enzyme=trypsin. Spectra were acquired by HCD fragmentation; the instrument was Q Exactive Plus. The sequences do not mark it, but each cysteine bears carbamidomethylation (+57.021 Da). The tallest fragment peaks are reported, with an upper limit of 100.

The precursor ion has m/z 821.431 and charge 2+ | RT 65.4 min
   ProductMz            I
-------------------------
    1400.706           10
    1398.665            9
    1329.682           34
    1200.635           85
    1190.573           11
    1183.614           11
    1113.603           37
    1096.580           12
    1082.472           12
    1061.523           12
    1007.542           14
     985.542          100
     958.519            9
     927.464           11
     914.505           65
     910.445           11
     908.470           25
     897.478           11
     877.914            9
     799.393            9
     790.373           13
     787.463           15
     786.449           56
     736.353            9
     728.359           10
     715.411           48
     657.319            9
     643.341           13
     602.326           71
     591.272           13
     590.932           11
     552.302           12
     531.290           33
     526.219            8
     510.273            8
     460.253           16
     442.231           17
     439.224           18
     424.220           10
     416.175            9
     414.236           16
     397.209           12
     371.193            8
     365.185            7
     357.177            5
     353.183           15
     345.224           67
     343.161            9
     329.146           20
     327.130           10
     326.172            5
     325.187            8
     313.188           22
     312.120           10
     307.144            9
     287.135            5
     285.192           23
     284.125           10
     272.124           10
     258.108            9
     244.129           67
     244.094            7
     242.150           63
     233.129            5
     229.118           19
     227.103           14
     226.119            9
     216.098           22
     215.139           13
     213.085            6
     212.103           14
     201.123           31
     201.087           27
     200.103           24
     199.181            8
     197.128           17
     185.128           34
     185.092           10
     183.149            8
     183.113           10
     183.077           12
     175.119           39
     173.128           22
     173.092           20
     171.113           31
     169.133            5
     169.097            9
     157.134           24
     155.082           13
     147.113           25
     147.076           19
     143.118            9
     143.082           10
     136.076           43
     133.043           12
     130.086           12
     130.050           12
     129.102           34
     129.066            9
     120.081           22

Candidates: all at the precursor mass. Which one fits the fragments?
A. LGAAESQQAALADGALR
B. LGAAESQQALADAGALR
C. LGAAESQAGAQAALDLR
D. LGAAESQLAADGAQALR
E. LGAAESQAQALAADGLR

Option E: LGAAESQAQALAADGLR. Count of matched b and y ions: 16 for A, 13 for B, 14 for C, 11 for D and 20 for E.

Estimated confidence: very high
Annotation: 175.119 y1 +R, 345.224 y3 +GL, 460.253 y4 +D, 531.290 y5 +A, 602.326 y6 +A, 715.411 y7 +L, 786.449 y8 +A, 914.505 y9 +Q, 985.542 y10 +A, 1113.603 y11 +Q, 1200.635 y12 +S, 1329.682 y13 +E, 1400.706 y14 +A, 171.113 b2 +LG, 242.150 b3 +A, 313.188 b4 +A, 442.231 b5 +E, 657.319 b7 +SQ, 728.359 b8 +A, 927.464 b10 +QA, 897.478 y9-NH3, 1096.580 y11-NH3, 1183.614 y12-NH3, 424.220 b5-H2O, 143.118 a2, 285.192 a4, 414.236 a5, 129.066 int(GA), 143.082 int(AA), 157.134 int(AL-CO), 173.092 int(AE-CO), 183.077 int(AE-H2O), 185.128 int(AL), 200.103 int(QA), 201.087 int(AE), 216.098 int(SQ), 244.094 int(ADG), 258.108 int(AAD), 272.124 int(AAE), 287.135 int(SQA), 329.146 int(GAAE), 357.177 int(ADGL), 371.193 int(LAAD), 416.175 int(AESQ)